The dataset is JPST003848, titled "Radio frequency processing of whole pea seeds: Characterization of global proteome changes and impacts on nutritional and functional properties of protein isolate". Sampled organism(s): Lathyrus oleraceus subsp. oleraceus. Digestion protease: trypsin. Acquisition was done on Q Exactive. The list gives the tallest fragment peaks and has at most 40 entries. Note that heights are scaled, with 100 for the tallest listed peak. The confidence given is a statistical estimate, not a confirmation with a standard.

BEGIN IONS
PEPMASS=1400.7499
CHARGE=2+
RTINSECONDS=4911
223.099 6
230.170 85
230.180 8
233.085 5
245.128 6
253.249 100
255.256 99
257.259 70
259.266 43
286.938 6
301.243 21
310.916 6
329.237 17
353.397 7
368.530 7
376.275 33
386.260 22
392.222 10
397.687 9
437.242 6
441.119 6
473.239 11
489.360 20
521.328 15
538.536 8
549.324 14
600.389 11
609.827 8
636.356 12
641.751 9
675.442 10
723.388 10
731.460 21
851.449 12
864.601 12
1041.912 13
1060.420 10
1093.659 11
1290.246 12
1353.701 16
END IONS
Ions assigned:
* 376.28 = y1
* 489.36 = y2
* 731.46 = y4
* 329.24 = b1
* 386.26 = b2
* 549.32 = b3
* 636.36 = b4
* 723.39 = b5
* 851.45 = b6
* 600.39 = y3-17
* 301.24 = a1
* 521.33 = a3
* 473.24 = internal PFLD
* 230.17 = tag ion
Peptide call: [+229.1629]-VGYSSQGSGSTLIMPFLDNQLK[+229.1629]
Certainty: very likely
Formula: C119[13C]8H204N28[15N]2O38S; Theoretical neutral mass: 2799.4883 Da; Explained intensity: 38%; Taxon: Pisum sativum; Neutral mass: 2799.485 Da